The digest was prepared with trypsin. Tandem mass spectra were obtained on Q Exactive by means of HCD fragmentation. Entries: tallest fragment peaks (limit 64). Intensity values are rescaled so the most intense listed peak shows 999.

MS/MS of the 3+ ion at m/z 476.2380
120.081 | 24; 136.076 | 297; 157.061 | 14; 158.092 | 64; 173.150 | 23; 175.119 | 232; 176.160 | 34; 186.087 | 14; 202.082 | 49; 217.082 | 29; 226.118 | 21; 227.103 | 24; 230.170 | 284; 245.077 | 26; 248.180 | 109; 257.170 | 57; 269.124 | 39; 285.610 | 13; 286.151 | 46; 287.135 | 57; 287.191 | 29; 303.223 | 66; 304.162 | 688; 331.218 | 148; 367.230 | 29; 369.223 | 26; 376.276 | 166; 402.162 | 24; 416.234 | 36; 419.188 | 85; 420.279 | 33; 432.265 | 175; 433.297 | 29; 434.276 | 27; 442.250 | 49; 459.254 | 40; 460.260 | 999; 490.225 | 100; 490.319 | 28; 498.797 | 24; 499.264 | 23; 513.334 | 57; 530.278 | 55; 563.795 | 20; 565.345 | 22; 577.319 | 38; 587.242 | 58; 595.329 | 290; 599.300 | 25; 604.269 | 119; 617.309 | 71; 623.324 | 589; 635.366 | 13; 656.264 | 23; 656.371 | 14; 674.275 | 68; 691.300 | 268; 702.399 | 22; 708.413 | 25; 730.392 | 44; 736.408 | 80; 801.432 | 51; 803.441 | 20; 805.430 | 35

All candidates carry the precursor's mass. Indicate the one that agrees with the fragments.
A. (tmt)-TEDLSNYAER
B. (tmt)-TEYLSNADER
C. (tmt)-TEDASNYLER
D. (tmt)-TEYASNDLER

(tmt)-TEYLSNADER, candidate B. Number of matched b and y ions: 4 for A, 10 for B, 4 for C and 5 for D.

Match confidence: very strong
Fragment matches: 136.076 immonium Y, 158.092 y1-NH3+, 175.119 y1+, 186.087 int(NA), 202.082 int(SN), 217.082 int(DE-CO), 230.170 tag ion, 245.077 int(DE), 286.151 y2-H2O+, 287.135 y2-NH3+, 303.223 a1+, 304.162 y2+, 331.218 b1+, 402.162 y3-NH3+, 419.188 y3+, 432.265 a2+, 442.250 b2-H2O+, 460.260 b2+, 490.225 y4+, 587.242 y5-NH3+, 595.329 a3+, 604.269 y5+, 623.324 b3+, 674.275 y6-NH3+, 691.300 y6+, 708.413 a4+, 736.408 b4+, 805.430 b5-H2O+